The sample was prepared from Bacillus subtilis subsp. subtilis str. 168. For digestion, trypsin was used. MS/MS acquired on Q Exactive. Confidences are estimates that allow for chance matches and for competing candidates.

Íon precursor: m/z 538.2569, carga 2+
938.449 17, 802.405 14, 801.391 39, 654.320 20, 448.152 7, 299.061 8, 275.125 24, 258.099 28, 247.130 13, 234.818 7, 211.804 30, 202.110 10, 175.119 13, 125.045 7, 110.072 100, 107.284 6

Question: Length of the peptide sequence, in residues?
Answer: Number of residues: 8.

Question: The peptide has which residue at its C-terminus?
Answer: Arginine (R).

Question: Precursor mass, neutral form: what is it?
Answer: 1074.499 Da, i.e. (m/z − 1.00728) × 2.

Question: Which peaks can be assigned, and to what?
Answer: {"Imm-H": 110.072, "y1": 175.119, "a2": 247.130, "b2": 275.125, "y5": 654.320, "y6": 801.391, "y7": 938.449}

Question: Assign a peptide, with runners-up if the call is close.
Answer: HHFTYSQR
Assignment confidence: 99%

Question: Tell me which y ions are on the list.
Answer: y1, y5, y6 and y7.

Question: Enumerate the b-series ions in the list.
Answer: b2.

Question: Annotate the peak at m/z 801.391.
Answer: The m/z 801.391 peak is y6, meaning the last 6 residues (FTYSQR), charge 1+.

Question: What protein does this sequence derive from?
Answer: Replicative helicase loader DnaI (dnaI, P06567), residues 272 to 279.